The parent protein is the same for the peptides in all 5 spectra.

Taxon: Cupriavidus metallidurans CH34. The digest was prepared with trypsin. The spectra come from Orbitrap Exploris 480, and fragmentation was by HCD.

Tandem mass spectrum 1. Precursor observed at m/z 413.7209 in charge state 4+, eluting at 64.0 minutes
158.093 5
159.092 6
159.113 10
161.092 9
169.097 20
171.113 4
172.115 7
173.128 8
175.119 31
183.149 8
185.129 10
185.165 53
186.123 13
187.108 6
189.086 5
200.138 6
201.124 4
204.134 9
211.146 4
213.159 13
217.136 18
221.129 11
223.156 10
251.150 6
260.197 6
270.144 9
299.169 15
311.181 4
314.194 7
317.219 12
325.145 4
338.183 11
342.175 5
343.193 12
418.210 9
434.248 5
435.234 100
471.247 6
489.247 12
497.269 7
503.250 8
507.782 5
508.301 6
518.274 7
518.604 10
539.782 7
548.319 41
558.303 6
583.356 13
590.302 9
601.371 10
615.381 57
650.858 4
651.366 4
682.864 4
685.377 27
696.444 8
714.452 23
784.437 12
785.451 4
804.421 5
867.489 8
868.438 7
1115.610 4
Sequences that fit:
  VSTK[Carbamidomethyl]TFM[Oxidation]VHIPYR 0.90
Fragment ions:
158.093 5 y1-NH3
159.092 6 unknown
159.113 10 a2
161.092 9 internal-ST-CO
169.097 20 b2-H2O
171.113 4 unknown
172.115 7 unknown
173.128 8 unknown
175.119 31 y1
183.149 8 internal-IP-CO
185.129 10 unknown
185.165 53 unknown
186.123 13 unknown
187.108 6 b2
189.086 5 internal-ST
200.138 6 unknown
201.124 4 unknown
204.134 9 unknown
211.146 4 internal-IP
213.159 13 unknown
217.136 18 unknown
221.129 11 unknown
223.156 10 internal-HI-CO
251.150 6 internal-HI
260.197 6 unknown
270.144 9 b3-H2O
299.169 15 unknown
311.181 4 unknown
314.194 7 unknown
317.219 12 unknown
325.145 4 unknown
338.183 11 y2
342.175 5 unknown
343.193 12 y5²⁺
418.210 9 y3-NH3
434.248 5 unknown
435.234 100 y3
471.247 6 unknown
489.247 12 unknown
497.269 7 unknown
503.250 8 unknown
507.782 5 y8-CH4SO²⁺
508.301 6 unknown
518.274 7 y12³⁺
518.604 10 y12³⁺ iso1
539.782 7 y8²⁺
548.319 41 y4
558.303 6 y9-CH4SO²⁺
583.356 13 unknown
590.302 9 y9²⁺
601.371 10 unknown
615.381 57 unknown
650.858 4 y10-CH4SO²⁺
651.366 4 unknown
682.864 4 y10²⁺
685.377 27 y5
696.444 8 unknown
714.452 23 unknown
784.437 12 y6
785.451 4 unknown
804.421 5 b7-CH4SO
867.489 8 y7-CH4SO
868.438 7 unknown
1115.610 4 unknown

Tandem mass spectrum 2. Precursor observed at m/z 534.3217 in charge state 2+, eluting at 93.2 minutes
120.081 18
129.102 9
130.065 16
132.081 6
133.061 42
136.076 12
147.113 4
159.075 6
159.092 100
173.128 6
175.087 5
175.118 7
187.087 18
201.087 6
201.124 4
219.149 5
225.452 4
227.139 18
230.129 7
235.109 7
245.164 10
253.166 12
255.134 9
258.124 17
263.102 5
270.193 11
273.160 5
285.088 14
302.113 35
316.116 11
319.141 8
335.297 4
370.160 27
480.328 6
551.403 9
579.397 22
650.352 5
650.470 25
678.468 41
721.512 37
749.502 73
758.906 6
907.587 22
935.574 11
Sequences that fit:
  LRPIVVAWN 0.99
Fragment ions:
120.081 18 unknown
129.102 9 unknown
130.065 16 unknown
132.081 6 unknown
133.061 42 y1
136.076 12 unknown
147.113 4 unknown
159.075 6 unknown
159.092 100 imm(W)
173.128 6 unknown
175.087 5 unknown
175.118 7 unknown
187.087 18 unknown
201.087 6 unknown
201.124 4 unknown
219.149 5 unknown
225.452 4 unknown
227.139 18 unknown
230.129 7 internal-AW-CO
235.109 7 unknown
245.164 10 unknown
253.166 12 b2-NH3
255.134 9 unknown
258.124 17 internal-AW
263.102 5 unknown
270.193 11 b2
273.160 5 unknown
285.088 14 unknown
302.113 35 y2-NH3
316.116 11 unknown
319.141 8 y2
335.297 4 unknown
370.160 27 unknown
480.328 6 b4
551.403 9 a5
579.397 22 b5
650.352 5 unknown
650.470 25 a6
678.468 41 b6
721.512 37 a7
749.502 73 b7
758.906 6 unknown
907.587 22 a8
935.574 11 b8

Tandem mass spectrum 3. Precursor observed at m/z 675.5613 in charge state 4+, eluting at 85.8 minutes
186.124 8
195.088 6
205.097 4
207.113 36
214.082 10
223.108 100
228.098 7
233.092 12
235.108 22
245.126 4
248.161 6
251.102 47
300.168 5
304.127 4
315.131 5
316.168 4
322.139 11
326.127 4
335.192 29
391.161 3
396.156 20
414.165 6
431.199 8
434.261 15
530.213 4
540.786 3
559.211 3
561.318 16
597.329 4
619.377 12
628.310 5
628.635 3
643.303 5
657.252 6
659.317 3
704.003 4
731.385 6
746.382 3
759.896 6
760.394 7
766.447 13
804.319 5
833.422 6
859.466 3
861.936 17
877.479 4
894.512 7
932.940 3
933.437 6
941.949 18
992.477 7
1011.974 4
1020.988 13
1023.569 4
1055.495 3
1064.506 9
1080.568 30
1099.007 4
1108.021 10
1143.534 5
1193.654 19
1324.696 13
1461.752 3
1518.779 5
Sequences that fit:
  YSYASSGTC[Carbamidomethyl]GFGHMLGEQFK[Carbamidomethyl]VSTK 0.90
Fragment ions:
186.124 8 unknown
195.088 6 internal-GH
205.097 4 internal-GF
207.113 36 internal-YA-CO
214.082 10 unknown
223.108 100 a2
228.098 7 unknown
233.092 12 b2-H2O
235.108 22 internal-YA
245.126 4 unknown
248.161 6 y2
251.102 47 b2
300.168 5 unknown
304.127 4 internal-SYA-H2O
315.131 5 internal-GEQ
316.168 4 unknown
322.139 11 internal-SYA
326.127 4 internal-GHM
335.192 29 y3
391.161 3 unknown
396.156 20 b3-H2O
414.165 6 b3
431.199 8 internal-MLGE
434.261 15 y4
530.213 4 unknown
540.786 3 y9²⁺
559.211 3 unknown
561.318 16 unknown
597.329 4 y10²⁺
619.377 12 y5
628.310 5 y16³⁺
628.635 3 unknown
643.303 5 unknown
657.252 6 unknown
659.317 3 unknown
704.003 4 unknown
731.385 6 y12²⁺
746.382 3 unknown
759.896 6 y13²⁺
760.394 7 y13²⁺ iso1
766.447 13 y6
804.319 5 unknown
833.422 6 y14²⁺
859.466 3 unknown
861.936 17 y15²⁺
877.479 4 y7-NH3
894.512 7 y7
932.940 3 y16-H2O²⁺
933.437 6 y16-NH3²⁺
941.949 18 y16²⁺
992.477 7 y17²⁺
1011.974 4 y18-H2O²⁺
1020.988 13 y18²⁺
1023.569 4 unknown
1055.495 3 y19-H2O²⁺
1064.506 9 y19²⁺
1080.568 30 y9
1099.007 4 y20-H2O²⁺
1108.021 10 y20²⁺
1143.534 5 y21²⁺
1193.654 19 y10
1324.696 13 y11
1461.752 3 y12
1518.779 5 y13

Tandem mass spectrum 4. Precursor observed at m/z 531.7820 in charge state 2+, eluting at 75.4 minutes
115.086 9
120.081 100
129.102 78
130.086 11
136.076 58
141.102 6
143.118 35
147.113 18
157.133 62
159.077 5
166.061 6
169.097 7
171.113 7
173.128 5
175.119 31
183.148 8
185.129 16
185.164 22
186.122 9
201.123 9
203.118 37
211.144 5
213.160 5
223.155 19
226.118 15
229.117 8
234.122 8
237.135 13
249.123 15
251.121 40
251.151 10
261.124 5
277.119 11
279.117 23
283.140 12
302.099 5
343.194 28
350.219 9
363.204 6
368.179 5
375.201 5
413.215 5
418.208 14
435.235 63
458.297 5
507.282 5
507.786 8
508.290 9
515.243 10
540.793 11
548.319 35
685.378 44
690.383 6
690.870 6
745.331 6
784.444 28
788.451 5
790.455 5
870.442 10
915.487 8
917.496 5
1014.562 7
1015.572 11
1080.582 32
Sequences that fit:
  FMVHIPYR 0.99
Fragment ions:
115.086 9 unknown
120.081 100 imm(F)
129.102 78 unknown
130.086 11 unknown
136.076 58 imm(Y)
141.102 6 unknown
143.118 35 unknown
147.113 18 unknown
157.133 62 unknown
159.077 5 unknown
166.061 6 unknown
169.097 7 unknown
171.113 7 unknown
173.128 5 unknown
175.119 31 y1
183.148 8 internal-IP-CO
185.129 16 unknown
185.164 22 unknown
186.122 9 unknown
201.123 9 unknown
203.118 37 unknown
211.144 5 internal-IP
213.160 5 unknown
223.155 19 internal-HI-CO
226.118 15 unknown
229.117 8 unknown
234.122 8 unknown
237.135 13 internal-VH
249.123 15 b4-H2O²⁺
251.121 40 a2
251.151 10 internal-HI
261.124 5 internal-PY
277.119 11 unknown
279.117 23 b2
283.140 12 unknown
302.099 5 unknown
343.194 28 y5²⁺
350.219 9 internal-VHI
363.204 6 unknown
368.179 5 unknown
375.201 5 unknown
413.215 5 unknown
418.208 14 y3-NH3
435.235 63 y3
458.297 5 unknown
507.282 5 unknown
507.786 8 unknown
508.290 9 unknown
515.243 10 b4
540.793 11 unknown
548.319 35 y4
685.378 44 y5
690.383 6 unknown
690.870 6 unknown
745.331 6 unknown
784.444 28 y6
788.451 5 unknown
790.455 5 unknown
870.442 10 unknown
915.487 8 y7
917.496 5 unknown
1014.562 7 unknown
1015.572 11 unknown
1080.582 32 unknown

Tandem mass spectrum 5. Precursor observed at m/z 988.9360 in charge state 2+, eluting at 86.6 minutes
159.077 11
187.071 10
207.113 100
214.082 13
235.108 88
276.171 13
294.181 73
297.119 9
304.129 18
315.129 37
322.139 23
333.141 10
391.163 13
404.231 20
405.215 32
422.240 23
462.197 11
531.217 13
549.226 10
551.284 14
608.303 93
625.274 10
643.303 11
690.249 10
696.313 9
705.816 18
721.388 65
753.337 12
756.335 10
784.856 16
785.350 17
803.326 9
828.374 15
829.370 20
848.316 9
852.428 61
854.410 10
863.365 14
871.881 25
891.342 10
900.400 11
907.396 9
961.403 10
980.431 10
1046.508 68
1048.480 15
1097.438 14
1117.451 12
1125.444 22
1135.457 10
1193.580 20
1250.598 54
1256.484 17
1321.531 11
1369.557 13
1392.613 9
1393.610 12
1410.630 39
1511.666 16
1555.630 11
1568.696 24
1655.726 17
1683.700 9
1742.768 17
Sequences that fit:
  YASSGTC[Carbamidomethyl]GFGHMLGEQFK 0.99
Fragment ions:
159.077 11 internal-AS
187.071 10 internal-GE
207.113 100 a2
214.082 13 unknown
235.108 88 b2
276.171 13 y2-H2O
294.181 73 y2
297.119 9 internal-GEQ-H2O
304.129 18 b3-H2O
315.129 37 internal-GEQ
322.139 23 b3
333.141 10 internal-SSGT
391.163 13 b4-H2O
404.231 20 y3-H2O
405.215 32 y3-NH3
422.240 23 y3
462.197 11 internal-GEQF
531.217 13 unknown
549.226 10 b6-H2O
551.284 14 y4
608.303 93 y5
625.274 10 unknown
643.303 11 unknown
690.249 10 unknown
696.313 9 unknown
705.816 18 y12²⁺
721.388 65 y6
753.337 12 unknown
756.335 10 y13²⁺
784.856 16 y14²⁺
785.350 17 unknown
803.326 9 unknown
828.374 15 y15²⁺
829.370 20 unknown
848.316 9 unknown
852.428 61 y7
854.410 10 unknown
863.365 14 y16-NH3²⁺
871.881 25 y16²⁺
891.342 10 unknown
900.400 11 unknown
907.396 9 y17²⁺
961.403 10 unknown
980.431 10 prec-NH3²⁺
1046.508 68 y9
1048.480 15 unknown
1097.438 14 unknown
1117.451 12 unknown
1125.444 22 b11
1135.457 10 unknown
1193.580 20 y10
1250.598 54 y11
1256.484 17 b12
1321.531 11 unknown
1369.557 13 b13
1392.613 9 y12-H2O
1393.610 12 y12-NH3
1410.630 39 y12
1511.666 16 y13
1555.630 11 b15
1568.696 24 y14
1655.726 17 y15
1683.700 9 b16
1742.768 17 y16

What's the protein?
Extra-cytoplasmic Solute Receptor protein (bug, Q1LR19).

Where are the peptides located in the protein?
YSYASSGTCGFGHMLGEQFKVSTK (155-178), YASSGTCGFGHMLGEQFK (157-174), VSTKTFMVHIPYR (175-187), FMVHIPYR (180-187), LRPIVVAWN (220-228).

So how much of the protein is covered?
42 of 326 residues, which is 13%.